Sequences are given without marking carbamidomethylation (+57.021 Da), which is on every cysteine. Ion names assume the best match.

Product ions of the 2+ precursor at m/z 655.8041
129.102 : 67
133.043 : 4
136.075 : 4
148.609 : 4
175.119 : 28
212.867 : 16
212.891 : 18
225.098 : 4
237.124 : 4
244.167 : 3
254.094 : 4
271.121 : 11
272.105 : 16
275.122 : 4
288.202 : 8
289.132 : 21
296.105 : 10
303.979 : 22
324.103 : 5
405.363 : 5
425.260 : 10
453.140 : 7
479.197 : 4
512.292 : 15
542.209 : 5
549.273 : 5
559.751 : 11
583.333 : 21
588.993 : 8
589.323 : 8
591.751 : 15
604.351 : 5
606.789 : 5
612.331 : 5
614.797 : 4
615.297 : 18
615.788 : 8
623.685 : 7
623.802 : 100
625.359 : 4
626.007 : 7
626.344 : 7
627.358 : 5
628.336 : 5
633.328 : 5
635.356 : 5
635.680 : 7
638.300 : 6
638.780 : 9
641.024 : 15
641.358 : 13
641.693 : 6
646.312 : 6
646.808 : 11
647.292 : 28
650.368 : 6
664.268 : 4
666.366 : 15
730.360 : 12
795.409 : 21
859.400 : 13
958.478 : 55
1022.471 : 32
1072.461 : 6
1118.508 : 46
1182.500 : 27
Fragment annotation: y1+ +R 175.119 | y2+ +L 288.202 | y3+ +H 425.260 | y4+ +S 512.292 | y5+ +A 583.333 | y6+ +M(ox) 730.360 | y7+ +E 859.400 | y8+ +Y 1022.471 | y9+ +C 1182.500 | y9++ 591.751 | b2+ +KC 289.132 | y6-CH4SO+ 666.366 | y7-CH4SO+ 795.409 | y9-CH4SO++ 559.751 | b2-H2O+ 271.121 | b2-NH3+ 272.105 | b5-CH4SO+ 664.268 | p-CH4SO++ 623.802 | p-NH3++ 647.292 | internal-CYE 453.140 | immonium C(cam) 133.043 | immonium Y 136.075
Sequence: KCYEM(ox)ASHLR (99%)
Formula: C54H87N17O17S2
Precursor mass error: +2.2 ppm
Share of listed intensity explained: 47%
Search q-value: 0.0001
Source protein: Profilin-1 (PFN1, P07737)
Position in protein: 127-136
Observed mass: 1309.594 Da
Residues whose order the peaks leave open: none

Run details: This one is from Homo sapiens. Sample conditions: run type: blank. Protein digestion was performed with trypsin. Note that the data were acquired on Q Exactive HF with HCD fragmentation.